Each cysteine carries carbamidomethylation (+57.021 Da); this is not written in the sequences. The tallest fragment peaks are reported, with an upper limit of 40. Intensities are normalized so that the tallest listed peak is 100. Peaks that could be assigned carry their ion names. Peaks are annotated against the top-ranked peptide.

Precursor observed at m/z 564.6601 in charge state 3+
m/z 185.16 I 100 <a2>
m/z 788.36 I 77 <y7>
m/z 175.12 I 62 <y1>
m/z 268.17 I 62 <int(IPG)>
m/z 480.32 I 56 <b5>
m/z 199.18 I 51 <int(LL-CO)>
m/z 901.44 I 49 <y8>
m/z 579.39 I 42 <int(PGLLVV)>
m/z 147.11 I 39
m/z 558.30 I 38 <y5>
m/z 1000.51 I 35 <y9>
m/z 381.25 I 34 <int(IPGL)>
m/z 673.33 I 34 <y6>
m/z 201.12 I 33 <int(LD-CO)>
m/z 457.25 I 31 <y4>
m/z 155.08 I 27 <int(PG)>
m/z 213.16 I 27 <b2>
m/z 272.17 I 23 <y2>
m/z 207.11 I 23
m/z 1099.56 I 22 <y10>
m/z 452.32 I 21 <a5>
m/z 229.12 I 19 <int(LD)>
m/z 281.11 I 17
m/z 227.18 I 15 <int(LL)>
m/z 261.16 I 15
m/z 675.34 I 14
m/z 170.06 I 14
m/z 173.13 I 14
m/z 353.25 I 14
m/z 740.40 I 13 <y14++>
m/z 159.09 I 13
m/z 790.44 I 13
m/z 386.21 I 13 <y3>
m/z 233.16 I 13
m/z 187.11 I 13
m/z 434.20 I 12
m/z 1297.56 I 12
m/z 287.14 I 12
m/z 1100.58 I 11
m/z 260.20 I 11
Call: VIPGLLVVLDDTANPR (very strong, 99%)
Calculated monoisotopic mass: 1690.9618 Da
Error: -1.9 ppm
Matched intensity: 77%

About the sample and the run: Enzyme: trypsin. The spectra were recorded on Orbitrap Fusion Lumos.